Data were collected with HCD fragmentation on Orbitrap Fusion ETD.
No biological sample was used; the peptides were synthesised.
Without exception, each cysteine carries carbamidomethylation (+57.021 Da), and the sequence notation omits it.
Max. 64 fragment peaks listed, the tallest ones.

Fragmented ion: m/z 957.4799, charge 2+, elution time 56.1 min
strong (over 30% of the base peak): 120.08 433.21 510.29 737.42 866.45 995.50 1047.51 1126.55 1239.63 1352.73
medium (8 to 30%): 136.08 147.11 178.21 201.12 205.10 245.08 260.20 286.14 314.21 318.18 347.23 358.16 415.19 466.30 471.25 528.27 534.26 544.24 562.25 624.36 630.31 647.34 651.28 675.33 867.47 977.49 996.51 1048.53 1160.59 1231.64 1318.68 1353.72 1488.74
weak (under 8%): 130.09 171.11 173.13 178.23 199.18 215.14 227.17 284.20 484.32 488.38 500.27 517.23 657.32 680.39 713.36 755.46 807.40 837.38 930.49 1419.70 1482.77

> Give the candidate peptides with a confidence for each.
FGLDEILMEEGGIYSLK
Estimated probability: 99%

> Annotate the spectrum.
  120.08 immonium F
  130.09 y1-NH3
  136.08 immonium Y
  147.11 y1
  171.11 internal GL
  173.13 internal SL-CO
  199.18 internal IL-CO
  201.12 internal SL
  205.10 b2
  227.17 internal IL
  245.08 internal DE
  260.20 y2
  286.14 internal GLD
  318.18 b3
  347.23 y3
  358.16 internal LDE
  415.19 b4-H2O
  433.21 b4
  471.25 internal LDEI
  510.29 y4
  534.26 a5
  544.24 b5-H2O
  562.25 b5
  647.34 a6
  657.32 b6-H2O
  675.33 b6
  680.39 y6
  737.42 y7
  866.45 y8
  977.49 y9-H2O
  995.50 y9
  996.51 y9 isotope
  1126.55 y10
  1239.63 y11
  1352.73 y12
  1353.72 y12 isotope

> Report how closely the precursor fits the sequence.
Error in ppm: -2.1 (calculated m/z 957.4819).

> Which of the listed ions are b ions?
b2, b3, b4, b5 and b6.

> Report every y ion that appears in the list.
y1, y2, y3, y4, y6, y7, y8, y9, y10, y11 and y12.

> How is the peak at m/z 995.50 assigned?
The peak at m/z 995.50 belongs to y9, i.e. the last 9 residues (EEGGIYSLK), charge 1+.